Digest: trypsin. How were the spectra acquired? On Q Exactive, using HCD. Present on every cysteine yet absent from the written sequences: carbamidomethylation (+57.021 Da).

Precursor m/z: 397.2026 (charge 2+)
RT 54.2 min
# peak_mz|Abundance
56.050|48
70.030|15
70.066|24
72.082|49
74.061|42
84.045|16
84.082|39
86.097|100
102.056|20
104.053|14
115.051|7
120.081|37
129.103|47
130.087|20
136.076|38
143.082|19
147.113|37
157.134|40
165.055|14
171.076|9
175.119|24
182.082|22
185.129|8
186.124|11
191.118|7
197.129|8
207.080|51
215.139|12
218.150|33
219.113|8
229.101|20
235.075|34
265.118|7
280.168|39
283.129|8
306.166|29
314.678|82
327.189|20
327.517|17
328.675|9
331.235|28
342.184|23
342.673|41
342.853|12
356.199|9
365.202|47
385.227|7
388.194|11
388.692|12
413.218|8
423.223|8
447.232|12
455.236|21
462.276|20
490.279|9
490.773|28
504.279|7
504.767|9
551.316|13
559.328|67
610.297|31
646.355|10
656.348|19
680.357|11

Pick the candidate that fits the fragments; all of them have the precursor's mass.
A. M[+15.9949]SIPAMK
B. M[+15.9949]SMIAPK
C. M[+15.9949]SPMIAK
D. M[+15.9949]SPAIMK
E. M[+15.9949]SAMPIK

Option C.

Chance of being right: 99%
Assigned peaks:
imm L/I: 86.097
y6-H2O++: 314.678
y5: 559.328
a2: 207.080
precursor-CH4SO++: 365.202
y1-H2O: 129.103
y5++: 280.168
imm K-NH3: 84.082
y1: 147.113
b2: 235.075
y2: 218.150
y3: 331.235
imm P: 70.066
internal-PMI: 342.184
y1-NH3: 130.087
y4: 462.276
imm M: 104.053
precursor-NH3++: 388.692
precursor-H2O++: 388.194
y6: 646.355
b2-CH4SO: 171.076